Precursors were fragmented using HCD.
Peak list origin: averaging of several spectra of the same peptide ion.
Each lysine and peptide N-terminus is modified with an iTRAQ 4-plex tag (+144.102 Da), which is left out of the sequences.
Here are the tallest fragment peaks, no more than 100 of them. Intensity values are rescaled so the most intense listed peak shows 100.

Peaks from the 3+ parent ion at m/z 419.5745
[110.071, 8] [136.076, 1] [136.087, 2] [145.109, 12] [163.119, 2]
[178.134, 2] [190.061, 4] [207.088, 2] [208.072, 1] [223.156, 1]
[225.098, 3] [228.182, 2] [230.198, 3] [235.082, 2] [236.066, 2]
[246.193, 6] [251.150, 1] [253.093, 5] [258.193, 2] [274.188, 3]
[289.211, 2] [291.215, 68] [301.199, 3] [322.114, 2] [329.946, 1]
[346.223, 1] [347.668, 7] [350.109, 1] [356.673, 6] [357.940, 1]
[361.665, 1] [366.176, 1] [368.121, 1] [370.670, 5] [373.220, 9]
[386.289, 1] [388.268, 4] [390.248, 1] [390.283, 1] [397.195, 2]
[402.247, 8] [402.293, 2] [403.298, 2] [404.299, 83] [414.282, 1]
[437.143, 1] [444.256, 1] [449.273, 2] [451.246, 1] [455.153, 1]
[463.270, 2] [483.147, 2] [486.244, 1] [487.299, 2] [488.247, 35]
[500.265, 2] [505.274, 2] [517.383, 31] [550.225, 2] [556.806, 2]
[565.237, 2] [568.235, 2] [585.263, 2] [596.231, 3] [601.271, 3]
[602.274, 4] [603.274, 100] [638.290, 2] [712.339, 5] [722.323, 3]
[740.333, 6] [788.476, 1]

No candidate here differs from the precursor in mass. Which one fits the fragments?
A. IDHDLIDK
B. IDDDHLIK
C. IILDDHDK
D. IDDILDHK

Option B.

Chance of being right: 99%
Annotated peaks:
291.22	y1
404.30	y2
517.38	y3
500.27	y7 2+
258.19	b1
373.22	b2
488.25	b3
603.27	b4
740.33	b5
370.67	b5 2+
274.19	y1-NH3
386.29	y2-H2O
585.26	b4-H2O
722.32	b5-H2O
361.67	b5-H2O 2+
230.20	a1
712.34	a5
223.16	internal-HL-CO
225.10	internal-DH-CO
251.15	internal-HL
253.09	internal-DH
366.18	internal-DHL
368.12	internal-DDH
483.15	internal-DDDH
110.07	imm(H)
145.11	whole tag